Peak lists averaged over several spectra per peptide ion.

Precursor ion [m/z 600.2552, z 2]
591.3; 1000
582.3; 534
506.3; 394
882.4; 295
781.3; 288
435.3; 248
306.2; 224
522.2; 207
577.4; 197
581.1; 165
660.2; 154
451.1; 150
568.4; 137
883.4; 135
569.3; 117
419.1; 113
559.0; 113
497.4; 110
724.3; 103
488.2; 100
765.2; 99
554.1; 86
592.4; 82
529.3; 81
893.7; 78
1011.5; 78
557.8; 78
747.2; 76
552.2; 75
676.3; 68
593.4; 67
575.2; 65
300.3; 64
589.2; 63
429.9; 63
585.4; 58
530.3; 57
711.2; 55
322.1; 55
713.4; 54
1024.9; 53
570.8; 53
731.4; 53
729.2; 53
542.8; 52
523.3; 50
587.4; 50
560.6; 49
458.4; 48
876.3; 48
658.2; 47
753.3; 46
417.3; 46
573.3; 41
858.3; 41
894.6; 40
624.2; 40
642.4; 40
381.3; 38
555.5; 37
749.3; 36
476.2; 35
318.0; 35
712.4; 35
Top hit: STETGM(ox)AAEMR
Conf.: 75%
Other contenders: STETGMAAEM(ox)R [25%]
Positional isomers that this scan does not fully resolve.
Protein's organism: Rattus norvegicus
Annotation, taking the likeliest candidate: 306.2 y(2) | 318.0 b(3) | 417.3 y(3)-H2O | 419.1 b(4) | 435.3 y(3) | 476.2 b(5) | 488.2 y(4)-H2O | 497.4 y(9)-H2O^2+ | 506.3 y(4) | 577.4 y(5) | 591.3 parent-H2O^2+ | 676.3 b(7)-H2O | 724.3 y(6) | 765.2 b(8) | 781.3 y(7) | 876.3 b(9)-H2O | 882.4 y(8) | 883.4 y(8) isotope | 1011.5 y(9)

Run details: Source species: Rattus norvegicus. The technique used to fragment the peptides was CID. Expect fragment mass errors of up to 0.5 m/z.